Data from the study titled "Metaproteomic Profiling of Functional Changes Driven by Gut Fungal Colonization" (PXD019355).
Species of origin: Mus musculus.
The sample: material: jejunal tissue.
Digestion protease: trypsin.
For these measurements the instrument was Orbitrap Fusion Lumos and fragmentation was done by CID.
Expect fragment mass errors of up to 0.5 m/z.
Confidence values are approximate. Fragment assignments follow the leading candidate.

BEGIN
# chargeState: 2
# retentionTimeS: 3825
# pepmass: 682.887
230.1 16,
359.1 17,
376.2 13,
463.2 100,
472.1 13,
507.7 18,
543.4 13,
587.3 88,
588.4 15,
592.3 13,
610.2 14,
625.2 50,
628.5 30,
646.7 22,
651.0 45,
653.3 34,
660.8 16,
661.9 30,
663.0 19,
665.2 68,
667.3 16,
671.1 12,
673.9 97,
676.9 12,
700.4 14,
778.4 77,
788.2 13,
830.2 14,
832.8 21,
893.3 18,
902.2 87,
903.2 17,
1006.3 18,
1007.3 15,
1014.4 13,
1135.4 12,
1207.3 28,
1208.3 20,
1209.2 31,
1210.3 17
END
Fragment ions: y2 463.2 | precursor-18(2+) 673.9 | b3 587.3 | b6 902.2 | y5 778.4 | y4 665.2 | y6 893.3 | b1 359.1 | b6+i 903.2 | b3+i 588.4 | b4 700.4 | y1 376.2 | b2 472.1
Peptide candidates:
* [TMT6plex]-ELDISDSK[TMT6plex]: 99%
Modifications: a TMT 6/10/11-plex tag on the N-terminus and a TMT 6/10/11-plex tag on K8
Formula: C53[13C]8H103N11[15N]2O21
Share of listed intensity explained: 53%
Cleavages seen: 6 of 7
Source protein: NADPH--cytochrome P450 reductase (Por, P37040)
Protein positions: 304-311
Measured neutral mass: 1363.759 Da
Order not fixed by the main ion series: S5-D6